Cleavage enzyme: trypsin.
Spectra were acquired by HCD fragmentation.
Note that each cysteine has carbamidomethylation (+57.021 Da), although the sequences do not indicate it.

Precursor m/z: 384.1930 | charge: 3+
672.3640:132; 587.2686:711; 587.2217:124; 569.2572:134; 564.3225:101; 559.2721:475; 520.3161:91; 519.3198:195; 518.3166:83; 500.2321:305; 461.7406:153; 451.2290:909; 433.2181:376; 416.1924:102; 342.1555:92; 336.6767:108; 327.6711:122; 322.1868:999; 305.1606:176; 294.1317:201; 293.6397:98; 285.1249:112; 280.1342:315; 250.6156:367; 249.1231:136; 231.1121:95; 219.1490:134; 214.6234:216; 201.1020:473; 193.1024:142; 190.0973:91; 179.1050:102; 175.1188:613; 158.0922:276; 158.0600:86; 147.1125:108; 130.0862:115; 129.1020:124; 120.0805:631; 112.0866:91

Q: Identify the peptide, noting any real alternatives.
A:
1) [Acetyl]-WRDSLEFR	0.99

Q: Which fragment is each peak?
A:
- 112.0866: imm(R-17)
- 120.0805: imm(F)
- 158.0922: y1-17
- 175.1188: y1
- 193.1024: b2^2
- 201.1020: a1
- 250.6156: b3^2
- 285.1249: b4-18^2
- 294.1317: b4^2
- 305.1606: y2-17
- 322.1868: y2
- 433.2181: y3-18
- 451.2290: y3
- 461.7406: y7^2